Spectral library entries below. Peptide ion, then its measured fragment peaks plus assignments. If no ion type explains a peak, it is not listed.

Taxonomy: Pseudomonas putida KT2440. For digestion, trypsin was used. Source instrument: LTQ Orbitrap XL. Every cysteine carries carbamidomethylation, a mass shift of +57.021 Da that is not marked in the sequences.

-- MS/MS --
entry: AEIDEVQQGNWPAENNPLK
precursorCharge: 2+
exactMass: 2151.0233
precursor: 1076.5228
# mz	INTENSITY	Ion
201.087	19	b2
245.076	4	int DE
357.249	12	y3
558.237	11	b5
882.462	100	y8
1182.586	2	y10
1239.606	49	y11
1367.664	8	y12
1478.686	9	y13-NH3
1495.725	24	y13
1594.788	5	y14
Confidence in the match: 90%